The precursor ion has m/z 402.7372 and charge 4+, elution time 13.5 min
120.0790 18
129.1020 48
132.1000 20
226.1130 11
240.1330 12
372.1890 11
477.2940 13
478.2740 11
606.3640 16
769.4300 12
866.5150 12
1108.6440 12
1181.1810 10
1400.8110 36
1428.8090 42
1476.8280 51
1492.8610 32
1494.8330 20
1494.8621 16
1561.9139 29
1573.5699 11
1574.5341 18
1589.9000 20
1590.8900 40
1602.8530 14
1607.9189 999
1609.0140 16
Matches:
* DKQKLEFLKKSML: highly likely, 90%
Monoisotopic mass: 1606.9116 Da
Explained intensity: 74%
Bonds covered: 6 of 12
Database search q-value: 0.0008
Taxon: Homo sapiens
Order not fixed by the main ion series: D1-Q3, L5-E6, F7-L8, K10-M12
Peaks accounted for:
120.0790 18 Imm-F
129.1020 48 unassigned
132.1000 20 y1+
226.1130 11 unassigned
240.1330 12 unassigned
372.1890 11 b3+
477.2940 13 unassigned
478.2740 11 y4+
606.3640 16 y5+
769.4300 12 unassigned
866.5150 12 y7+
1108.6440 12 y9+
1181.1810 10 unassigned
1400.8110 36 unassigned
1428.8090 42 unassigned
1476.8280 51 b12+
1492.8610 32 unassigned
1494.8330 20 unassigned
1494.8621 16 unassigned
1561.9139 29 unassigned
1573.5699 11 unassigned
1574.5341 18 unassigned
1589.9000 20 unassigned
1590.8900 40 unassigned
1602.8530 14 unassigned
1607.9189 999 prec+
1609.0140 16 unassigned

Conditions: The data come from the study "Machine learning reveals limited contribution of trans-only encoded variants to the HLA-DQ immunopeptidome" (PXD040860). In terms of species, the sample is from Homo sapiens. Recorded for this sample: run type: fraction series; strain: IHW09061; material: HLA-homozygous B lymphoblastoid cells; medium: RPMI with 15% fetal bovine serum and sodium pyruvate; extract: HLA-DQ-bound peptides (SPVL3 antibody affinity eluate); fraction: RP-HPLC fraction 21. Enzyme: none (no digestion step). Acquisition was done on TripleTOF 5600.